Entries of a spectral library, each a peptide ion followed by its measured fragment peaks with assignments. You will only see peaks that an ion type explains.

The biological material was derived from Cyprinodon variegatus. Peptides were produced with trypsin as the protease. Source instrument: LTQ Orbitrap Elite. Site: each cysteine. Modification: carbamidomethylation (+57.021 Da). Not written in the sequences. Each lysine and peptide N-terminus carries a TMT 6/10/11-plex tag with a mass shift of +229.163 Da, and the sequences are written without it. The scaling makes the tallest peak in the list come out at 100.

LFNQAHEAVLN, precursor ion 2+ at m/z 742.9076
101.071;3 [immonium Q]
110.071;72 [immonium H]
120.081;2 [immonium F]
133.061;4 [y1]
181.109;3 [int. AH-CO]
201.087;4 [int. EA]
209.104;3 [int. AH]
229.119;2 [y2-NH3]
230.170;20 [tag ion]
239.114;4 [int. HE-CO]
246.145;3 [y2]
249.099;2 [int. HE-H2O]
267.109;7 [int. HE]
300.156;2 [int. EAV]
315.259;4 [a1]
320.136;3 [int. AHE-H2O]
338.147;4 [int. AHE]
343.255;12 [b1]
462.250;2 [b6-NH3(2+)]
490.323;11 [b2]
570.803;4 [b8(2+)]
576.371;2 [a3]
604.366;35 [b3]
704.429;15 [a4]
732.424;60 [b4]
775.467;19 [a5]
786.430;4 [b5-NH3]
803.461;100 [b5]
912.524;27 [a6]
940.521;43 [b6]
1041.569;10 [a7]
1069.563;38 [b7]
Est. probability: 0.99